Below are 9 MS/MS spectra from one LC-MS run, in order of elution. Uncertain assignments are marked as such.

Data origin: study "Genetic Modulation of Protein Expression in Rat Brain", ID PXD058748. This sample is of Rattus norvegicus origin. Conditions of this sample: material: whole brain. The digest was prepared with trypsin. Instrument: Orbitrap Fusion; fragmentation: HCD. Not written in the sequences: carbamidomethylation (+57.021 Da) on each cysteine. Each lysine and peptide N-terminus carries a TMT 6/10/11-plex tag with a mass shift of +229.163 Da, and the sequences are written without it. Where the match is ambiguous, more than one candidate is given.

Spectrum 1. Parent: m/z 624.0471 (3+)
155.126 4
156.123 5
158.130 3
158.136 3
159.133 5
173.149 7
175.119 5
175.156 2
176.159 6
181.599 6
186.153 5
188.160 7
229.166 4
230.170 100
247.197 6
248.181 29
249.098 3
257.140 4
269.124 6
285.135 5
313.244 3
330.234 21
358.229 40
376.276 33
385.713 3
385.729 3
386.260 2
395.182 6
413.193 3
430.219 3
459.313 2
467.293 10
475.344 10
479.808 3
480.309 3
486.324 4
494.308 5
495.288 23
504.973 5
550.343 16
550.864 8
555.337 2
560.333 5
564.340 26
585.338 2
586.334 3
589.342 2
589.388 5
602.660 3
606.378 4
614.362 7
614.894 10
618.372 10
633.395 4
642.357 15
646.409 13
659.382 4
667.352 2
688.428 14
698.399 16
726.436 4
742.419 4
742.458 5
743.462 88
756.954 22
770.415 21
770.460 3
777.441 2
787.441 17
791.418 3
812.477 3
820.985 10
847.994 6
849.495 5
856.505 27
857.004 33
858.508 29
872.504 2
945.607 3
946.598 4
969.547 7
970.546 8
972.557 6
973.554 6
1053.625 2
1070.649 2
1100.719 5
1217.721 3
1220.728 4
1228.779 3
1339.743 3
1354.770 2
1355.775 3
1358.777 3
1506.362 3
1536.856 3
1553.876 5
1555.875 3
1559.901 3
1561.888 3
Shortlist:
- QHFQKPGNVK (very strong, 99%)
Modified residues: only the fixed ones
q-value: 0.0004
Observed mass: 1869.119 Da
Fragment assignments:
m/z 376.276: y1
m/z 475.344: y2
m/z 589.388: y3
m/z 646.409: y4
m/z 743.462: y5
m/z 1100.719: y6
m/z 550.864: y6 2+
m/z 1228.779: y7
m/z 614.894: y7 2+
m/z 688.428: y8 2+
m/z 756.954: y9 2+
m/z 504.973: y9 3+
m/z 358.229: b1
m/z 495.288: b2
m/z 642.357: b3
m/z 770.415: b4
m/z 385.713: b4 2+
m/z 564.340: b5 2+
m/z 698.399: b8 2+
m/z 726.436: y5-NH3
m/z 606.378: y7-NH3 2+
m/z 555.337: b5-H2O 2+
m/z 330.234: a1
m/z 467.293: a2
m/z 614.362: a3
m/z 742.419: a4
m/z 618.372: precursor-NH3 3+
m/z 257.140: int. HF-CO
m/z 269.124: int. PGN
m/z 285.135: int. HF
m/z 413.193: int. HFQ
m/z 486.324: int. QK
m/z 633.395: int. FQK
m/z 230.170: intact tag

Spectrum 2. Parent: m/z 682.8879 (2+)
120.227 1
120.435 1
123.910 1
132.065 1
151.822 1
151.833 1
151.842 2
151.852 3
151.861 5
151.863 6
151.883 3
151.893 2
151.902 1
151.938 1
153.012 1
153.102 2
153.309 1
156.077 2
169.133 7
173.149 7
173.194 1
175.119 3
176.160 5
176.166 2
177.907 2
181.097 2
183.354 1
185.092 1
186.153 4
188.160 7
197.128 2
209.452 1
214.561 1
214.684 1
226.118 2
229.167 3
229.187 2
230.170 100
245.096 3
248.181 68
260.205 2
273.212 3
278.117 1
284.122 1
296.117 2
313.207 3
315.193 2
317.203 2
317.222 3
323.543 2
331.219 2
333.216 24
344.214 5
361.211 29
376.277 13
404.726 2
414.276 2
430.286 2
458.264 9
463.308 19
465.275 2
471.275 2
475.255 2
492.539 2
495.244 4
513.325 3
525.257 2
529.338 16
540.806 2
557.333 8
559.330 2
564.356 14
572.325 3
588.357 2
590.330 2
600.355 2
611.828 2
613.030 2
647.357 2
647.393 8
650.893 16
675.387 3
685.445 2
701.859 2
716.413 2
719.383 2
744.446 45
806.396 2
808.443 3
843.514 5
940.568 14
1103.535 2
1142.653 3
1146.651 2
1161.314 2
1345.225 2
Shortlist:
- MPVPM[+15.9949]TSK (very strong, 98%)
Modified residues: oxidation on M5
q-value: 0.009
Observed mass: 1363.761 Da
Fragment assignments:
m/z 376.277: y1
m/z 463.308: y2
m/z 564.356: y3
m/z 808.443: y5
m/z 404.726: y5 2+
m/z 361.211: b1
m/z 458.264: b2
m/z 557.333: b3
m/z 647.393: y4-CH4SO
m/z 744.446: y5-CH4SO
m/z 843.514: y6-CH4SO
m/z 940.568: y7-CH4SO
m/z 333.216: a1
m/z 529.338: a3
m/z 650.893: precursor-CH4SO 2+
m/z 230.170: intact tag

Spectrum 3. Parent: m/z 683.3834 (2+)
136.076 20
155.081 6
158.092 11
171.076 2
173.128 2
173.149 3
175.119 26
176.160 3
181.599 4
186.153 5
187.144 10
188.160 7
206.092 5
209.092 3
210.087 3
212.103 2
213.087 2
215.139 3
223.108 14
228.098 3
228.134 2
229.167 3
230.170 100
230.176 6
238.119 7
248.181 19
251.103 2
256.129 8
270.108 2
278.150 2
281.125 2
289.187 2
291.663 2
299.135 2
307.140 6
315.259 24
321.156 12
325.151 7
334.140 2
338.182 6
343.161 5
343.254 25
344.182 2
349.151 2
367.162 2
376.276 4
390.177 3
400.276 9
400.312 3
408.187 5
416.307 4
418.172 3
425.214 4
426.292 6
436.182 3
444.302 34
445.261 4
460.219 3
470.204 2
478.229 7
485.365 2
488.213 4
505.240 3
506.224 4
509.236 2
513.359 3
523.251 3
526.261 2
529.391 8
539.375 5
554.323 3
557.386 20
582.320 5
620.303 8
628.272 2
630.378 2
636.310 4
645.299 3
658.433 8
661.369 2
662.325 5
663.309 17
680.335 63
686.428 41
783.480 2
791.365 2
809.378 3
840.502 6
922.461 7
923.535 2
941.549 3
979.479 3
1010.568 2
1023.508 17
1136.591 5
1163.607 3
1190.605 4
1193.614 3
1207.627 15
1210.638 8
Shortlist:
- ITIEPGTSYR (very strong, 99%)
Modified residues: only the fixed ones
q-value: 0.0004
Observed mass: 1364.752 Da
Fragment assignments:
m/z 175.119: y1
m/z 338.182: y2
m/z 425.214: y3
m/z 526.261: y4
m/z 680.335: y6
m/z 809.378: y7
m/z 922.461: y8
m/z 1023.508: y9
m/z 343.254: b1
m/z 444.302: b2
m/z 557.386: b3
m/z 686.428: b4
m/z 783.480: b5
m/z 840.502: b6
m/z 941.549: b7
m/z 158.092: y1-NH3
m/z 321.156: y2-NH3
m/z 408.187: y3-NH3
m/z 509.236: y4-NH3
m/z 662.325: y6-H2O
m/z 663.309: y6-NH3
m/z 791.365: y7-H2O
m/z 426.292: b2-H2O
m/z 539.375: b3-H2O
m/z 923.535: b7-H2O
m/z 1010.568: b8-H2O
m/z 315.259: a1
m/z 416.307: a2
m/z 529.391: a3
m/z 658.433: a4
m/z 155.081: int. PG
m/z 187.144: int. TI-CO
m/z 215.139: int. TI
m/z 223.108: int. SY-CO
m/z 238.119: int. PGT-H2O
m/z 251.103: int. SY
m/z 256.129: int. PGT
m/z 343.161: int. PGTS
m/z 344.182: int. TIE
m/z 506.224: int. PGTSY
m/z 136.076: immonium Y
m/z 230.170: intact tag

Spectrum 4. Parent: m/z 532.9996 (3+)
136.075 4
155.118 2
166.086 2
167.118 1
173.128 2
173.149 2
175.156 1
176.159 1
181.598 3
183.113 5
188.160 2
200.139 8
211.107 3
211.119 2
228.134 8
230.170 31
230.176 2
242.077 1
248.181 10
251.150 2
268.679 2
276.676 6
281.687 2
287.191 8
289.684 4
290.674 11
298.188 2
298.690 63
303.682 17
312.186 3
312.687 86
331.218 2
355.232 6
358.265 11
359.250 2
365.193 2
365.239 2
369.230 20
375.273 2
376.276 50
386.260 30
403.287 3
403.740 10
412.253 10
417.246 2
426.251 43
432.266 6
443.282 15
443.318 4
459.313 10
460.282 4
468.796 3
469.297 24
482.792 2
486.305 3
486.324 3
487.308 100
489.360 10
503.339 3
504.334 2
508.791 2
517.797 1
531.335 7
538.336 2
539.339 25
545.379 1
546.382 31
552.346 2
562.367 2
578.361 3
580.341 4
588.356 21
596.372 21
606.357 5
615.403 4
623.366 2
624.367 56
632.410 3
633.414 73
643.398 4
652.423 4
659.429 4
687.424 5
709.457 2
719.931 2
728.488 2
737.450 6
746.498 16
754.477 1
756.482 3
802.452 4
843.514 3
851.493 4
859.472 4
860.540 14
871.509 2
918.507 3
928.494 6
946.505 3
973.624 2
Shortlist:
- GVTHLNISGLK (very strong, 99%)
Modified residues: only the fixed ones
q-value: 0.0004
Observed mass: 1595.977 Da
Fragment assignments:
m/z 376.276: y1
m/z 489.360: y2
m/z 546.382: y3
m/z 633.414: y4
m/z 746.498: y5
m/z 860.540: y6
m/z 973.624: y7
m/z 287.191: b1
m/z 386.260: b2
m/z 487.308: b3
m/z 624.367: b4
m/z 312.687: b4 2+
m/z 737.450: b5
m/z 369.230: b5 2+
m/z 851.493: b6
m/z 426.251: b6 2+
m/z 482.792: b7 2+
m/z 359.250: y1-NH3
m/z 615.403: y4-H2O
m/z 728.488: y5-H2O
m/z 365.239: y5-NH3 2+
m/z 843.514: y6-NH3
m/z 469.297: b3-H2O
m/z 606.357: b4-H2O
m/z 303.682: b4-H2O 2+
m/z 417.246: b6-H2O 2+
m/z 517.797: b8-NH3 2+
m/z 358.265: a2
m/z 459.313: a3
m/z 596.372: a4
m/z 709.457: a5
m/z 200.139: int. LN-CO
m/z 228.134: int. LN
m/z 251.150: int. HL
m/z 365.193: int. HLN
m/z 230.170: intact tag

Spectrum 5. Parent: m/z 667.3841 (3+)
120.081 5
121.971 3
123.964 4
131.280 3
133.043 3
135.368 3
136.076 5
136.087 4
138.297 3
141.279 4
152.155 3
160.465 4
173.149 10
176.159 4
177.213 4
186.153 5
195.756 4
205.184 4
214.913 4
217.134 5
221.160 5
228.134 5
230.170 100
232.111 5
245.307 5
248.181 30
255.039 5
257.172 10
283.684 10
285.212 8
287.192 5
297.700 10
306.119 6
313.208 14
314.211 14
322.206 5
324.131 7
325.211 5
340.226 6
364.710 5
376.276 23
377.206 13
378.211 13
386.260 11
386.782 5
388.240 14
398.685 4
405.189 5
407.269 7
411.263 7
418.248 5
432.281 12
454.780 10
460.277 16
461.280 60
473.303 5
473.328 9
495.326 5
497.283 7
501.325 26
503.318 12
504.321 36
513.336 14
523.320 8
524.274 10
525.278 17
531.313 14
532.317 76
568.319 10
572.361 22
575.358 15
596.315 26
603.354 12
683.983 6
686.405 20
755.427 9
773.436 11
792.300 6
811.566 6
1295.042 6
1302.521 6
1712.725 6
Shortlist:
- GTIANSLTCVQLHK (very strong, 99%)
Modified residues: only the fixed ones
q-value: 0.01
Observed mass: 1999.130 Da
Fragment assignments:
m/z 376.276: y1
m/z 513.336: y2
m/z 257.172: y2 2+
m/z 287.192: b1
m/z 388.240: b2
m/z 501.325: b3
m/z 572.361: b4
m/z 686.405: b5
m/z 773.436: b6
m/z 495.326: y2-H2O
m/z 755.427: b6-H2O
m/z 473.328: a3
m/z 133.043: immonium C(cam)
m/z 230.170: intact tag

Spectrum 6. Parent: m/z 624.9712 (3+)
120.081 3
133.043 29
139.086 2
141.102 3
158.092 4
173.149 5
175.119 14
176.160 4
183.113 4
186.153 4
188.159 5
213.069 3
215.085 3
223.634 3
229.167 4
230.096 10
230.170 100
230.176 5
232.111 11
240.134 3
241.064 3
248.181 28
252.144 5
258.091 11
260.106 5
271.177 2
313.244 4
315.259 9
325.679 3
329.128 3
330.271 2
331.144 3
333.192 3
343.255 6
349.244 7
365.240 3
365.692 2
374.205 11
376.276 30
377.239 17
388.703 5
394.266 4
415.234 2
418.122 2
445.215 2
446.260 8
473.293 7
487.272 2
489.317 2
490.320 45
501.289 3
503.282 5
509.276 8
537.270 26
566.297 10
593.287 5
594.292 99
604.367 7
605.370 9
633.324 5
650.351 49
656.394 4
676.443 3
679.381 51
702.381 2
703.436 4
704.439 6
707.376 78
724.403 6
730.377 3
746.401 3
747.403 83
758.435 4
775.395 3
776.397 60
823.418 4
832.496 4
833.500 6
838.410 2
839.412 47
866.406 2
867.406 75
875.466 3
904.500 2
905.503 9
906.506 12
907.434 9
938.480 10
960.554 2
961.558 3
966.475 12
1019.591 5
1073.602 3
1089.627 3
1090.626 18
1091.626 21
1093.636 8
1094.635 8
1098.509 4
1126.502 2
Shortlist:
- FCGLCVCPCNK (very strong, 99%)
Modified residues: only the fixed ones
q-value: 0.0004
Observed mass: 1871.892 Da
Fragment assignments:
m/z 376.276: y1
m/z 490.320: y2
m/z 650.351: y3
m/z 325.679: y3 2+
m/z 747.403: y4
m/z 374.205: y4 2+
m/z 907.434: y5
m/z 377.239: b1
m/z 537.270: b2
m/z 594.292: b3
m/z 707.376: b4
m/z 867.406: b5
m/z 966.475: b6
m/z 1126.502: b7
m/z 473.293: y2-NH3
m/z 633.324: y3-NH3
m/z 730.377: y4-NH3
m/z 365.692: y4-NH3 2+
m/z 349.244: a1
m/z 509.276: a2
m/z 566.297: a3
m/z 679.381: a4
m/z 839.412: a5
m/z 938.480: a6
m/z 1098.509: a7
m/z 230.096: int. CP-CO
m/z 232.111: int. CV-CO
m/z 258.091: int. CP
m/z 260.106: int. CV
m/z 331.144: int. CGL
m/z 418.122: int. CPC
m/z 120.081: immonium F
m/z 133.043: immonium C(cam)
m/z 230.170: intact tag

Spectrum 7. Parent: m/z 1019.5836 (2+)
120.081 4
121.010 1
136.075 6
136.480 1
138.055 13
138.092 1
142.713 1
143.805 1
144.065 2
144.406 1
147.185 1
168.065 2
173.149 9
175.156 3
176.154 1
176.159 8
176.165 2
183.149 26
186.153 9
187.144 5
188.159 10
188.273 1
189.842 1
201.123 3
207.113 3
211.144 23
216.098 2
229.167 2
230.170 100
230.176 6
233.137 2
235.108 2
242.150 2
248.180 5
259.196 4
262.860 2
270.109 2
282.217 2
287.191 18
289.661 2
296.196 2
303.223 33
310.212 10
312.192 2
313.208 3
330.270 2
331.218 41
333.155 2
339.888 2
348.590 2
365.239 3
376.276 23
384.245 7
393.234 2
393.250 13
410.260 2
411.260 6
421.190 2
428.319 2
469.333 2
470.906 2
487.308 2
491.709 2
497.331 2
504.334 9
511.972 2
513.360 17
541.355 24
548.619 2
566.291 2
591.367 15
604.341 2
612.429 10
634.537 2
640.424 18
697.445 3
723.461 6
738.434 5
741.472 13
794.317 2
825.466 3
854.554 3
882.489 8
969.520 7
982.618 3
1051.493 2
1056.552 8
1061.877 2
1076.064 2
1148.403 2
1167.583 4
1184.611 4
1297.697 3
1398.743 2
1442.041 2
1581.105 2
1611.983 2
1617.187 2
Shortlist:
- TPLVTIQSSGSFSQK (very strong, 99%)
Modified residues: only the fixed ones
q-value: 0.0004
Observed mass: 2037.153 Da
Fragment assignments:
m/z 376.276: y1
m/z 504.334: y2
m/z 591.367: y3
m/z 738.434: y4
m/z 825.466: y5
m/z 882.489: y6
m/z 969.520: y7
m/z 1056.552: y8
m/z 1184.611: y9
m/z 1297.697: y10
m/z 1398.743: y11
m/z 331.218: b1
m/z 541.355: b3
m/z 640.424: b4
m/z 741.472: b5
m/z 854.554: b6
m/z 982.618: b7
m/z 487.308: y2-NH3
m/z 1167.583: y9-NH3
m/z 410.260: b2-H2O
m/z 723.461: b5-H2O
m/z 303.223: a1
m/z 513.360: a3
m/z 612.429: a4
m/z 310.212: int. PLV
m/z 411.260: int. PLVT
m/z 120.081: immonium F
m/z 230.170: intact tag

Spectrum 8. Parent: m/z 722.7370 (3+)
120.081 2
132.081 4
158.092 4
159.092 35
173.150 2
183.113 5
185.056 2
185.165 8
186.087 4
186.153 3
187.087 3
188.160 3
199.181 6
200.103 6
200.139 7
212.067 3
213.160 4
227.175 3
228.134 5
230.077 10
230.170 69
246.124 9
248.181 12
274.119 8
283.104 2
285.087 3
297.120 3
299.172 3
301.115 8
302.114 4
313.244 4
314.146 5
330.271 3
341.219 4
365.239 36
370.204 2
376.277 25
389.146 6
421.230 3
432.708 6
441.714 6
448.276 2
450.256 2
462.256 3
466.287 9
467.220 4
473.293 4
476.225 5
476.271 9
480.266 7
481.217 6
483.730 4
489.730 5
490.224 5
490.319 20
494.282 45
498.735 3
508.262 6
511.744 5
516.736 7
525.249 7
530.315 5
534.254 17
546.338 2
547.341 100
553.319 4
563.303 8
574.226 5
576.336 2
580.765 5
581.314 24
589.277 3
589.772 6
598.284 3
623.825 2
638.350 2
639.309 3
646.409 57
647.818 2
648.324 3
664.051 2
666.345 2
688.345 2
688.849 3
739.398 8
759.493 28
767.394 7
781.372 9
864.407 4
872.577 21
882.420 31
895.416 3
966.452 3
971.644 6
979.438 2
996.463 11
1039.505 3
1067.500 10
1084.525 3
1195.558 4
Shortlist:
- TYSWDNAQVLLVGNK (weak, 50%)
- TYSWDNAQVILVGNK (weak, 50%)
Observed mass: 2165.189 Da
Fragment assignments for the leading candidate:
m/z 376.277: y1
m/z 490.319: y2
m/z 547.341: y3
m/z 646.409: y4
m/z 759.493: y5
m/z 872.577: y6
m/z 971.644: y7
m/z 494.282: b2
m/z 581.314: b3
m/z 767.394: b4
m/z 882.420: b5
m/z 996.463: b6
m/z 1067.500: b7
m/z 1195.558: b8
m/z 473.293: y2-NH3
m/z 530.315: y3-NH3
m/z 476.271: b2-H2O
m/z 563.303: b3-H2O
m/z 864.407: b5-H2O
m/z 979.438: b6-NH3
m/z 466.287: a2
m/z 553.319: a3
m/z 739.398: a4
m/z 1039.505: a7
m/z 158.092: int. NA-CO
m/z 185.165: int. VL-CO
m/z 186.087: int. NA
m/z 199.181: int. LL-CO
m/z 200.103: int. AQ
m/z 200.139: int. QV-CO
m/z 213.160: int. VL
m/z 227.175: int. LL
m/z 228.134: int. QV
m/z 230.077: int. DN
m/z 246.124: int. SW-CO
m/z 274.119: int. SW
m/z 299.172: int. AQV
m/z 301.115: int. DNA
m/z 302.114: int. WD
m/z 314.146: int. NAQ
m/z 341.219: int. QVL
m/z 389.146: int. SWD
m/z 159.092: immonium W
m/z 230.170: intact tag

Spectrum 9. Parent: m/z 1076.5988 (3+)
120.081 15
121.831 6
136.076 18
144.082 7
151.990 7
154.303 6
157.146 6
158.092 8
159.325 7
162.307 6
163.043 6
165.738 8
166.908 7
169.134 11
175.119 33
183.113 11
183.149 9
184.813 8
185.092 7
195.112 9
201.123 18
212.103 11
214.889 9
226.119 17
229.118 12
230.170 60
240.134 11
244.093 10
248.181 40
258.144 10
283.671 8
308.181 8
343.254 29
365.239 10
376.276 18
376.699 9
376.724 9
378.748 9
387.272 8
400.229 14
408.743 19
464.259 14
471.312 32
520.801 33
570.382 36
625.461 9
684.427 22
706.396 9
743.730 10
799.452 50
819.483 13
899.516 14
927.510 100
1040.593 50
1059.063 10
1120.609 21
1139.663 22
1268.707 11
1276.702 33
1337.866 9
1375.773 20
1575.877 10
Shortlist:
- IQVNDQIVEVDGISLVGVTQNFAATVLR (very strong, 99%)
Modified residues: only the fixed ones
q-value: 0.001
Observed mass: 3226.775 Da
Fragment assignments:
m/z 175.119: y1
m/z 387.272: y3
m/z 1120.609: y10
m/z 1276.702: y12
m/z 1375.773: y13
m/z 1575.877: y15
m/z 343.254: b1
m/z 471.312: b2
m/z 570.382: b3
m/z 684.427: b4
m/z 799.452: b5
m/z 927.510: b6
m/z 1040.593: b7
m/z 1139.663: b8
m/z 1268.707: b9
m/z 158.092: y1-NH3
m/z 899.516: a6
m/z 183.113: int. IS-H2O
m/z 201.123: int. IS
m/z 229.118: int. VE
m/z 240.134: int. GIS-H2O
m/z 244.093: int. DQ
m/z 258.144: int. GIS
m/z 120.081: immonium F
m/z 230.170: intact tag